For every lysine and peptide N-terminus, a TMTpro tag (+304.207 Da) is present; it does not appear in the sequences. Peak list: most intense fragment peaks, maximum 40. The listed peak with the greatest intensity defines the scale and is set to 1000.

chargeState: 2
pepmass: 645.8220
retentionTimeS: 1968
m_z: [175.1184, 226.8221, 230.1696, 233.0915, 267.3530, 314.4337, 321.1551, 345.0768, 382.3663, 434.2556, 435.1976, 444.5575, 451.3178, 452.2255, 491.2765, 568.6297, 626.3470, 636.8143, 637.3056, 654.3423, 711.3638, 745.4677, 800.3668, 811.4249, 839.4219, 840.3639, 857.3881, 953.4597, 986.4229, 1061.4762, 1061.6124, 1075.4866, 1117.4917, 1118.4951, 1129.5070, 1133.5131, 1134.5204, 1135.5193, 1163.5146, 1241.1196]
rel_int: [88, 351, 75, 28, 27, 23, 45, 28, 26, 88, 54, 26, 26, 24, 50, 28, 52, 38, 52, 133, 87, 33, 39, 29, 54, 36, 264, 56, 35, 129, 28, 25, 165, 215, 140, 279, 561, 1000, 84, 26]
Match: EGYGQNYR (99%)
Calculated monoisotopic mass: 1289.6325 Da; Precursor error: -2.4 ppm; Matched intensity: 26%; Bond coverage: 7 of 7; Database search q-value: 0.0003; Observed mass: 1289.629 Da
Fragment matches: 175.12 y1; 452.23 y3; 637.31 y5; 800.37 y6; 857.39 y7; 434.26 b1; 491.28 b2; 654.34 b3; 711.36 b4; 839.42 b5; 953.46 b6; 321.16 y2-NH3; 435.20 y3-NH3; 840.36 y7-NH3; 626.35 a3; 811.42 a5; 636.81 precursor-H2O^2

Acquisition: Peptides were produced with trypsin as the protease. Acquired on Orbitrap Fusion Lumos.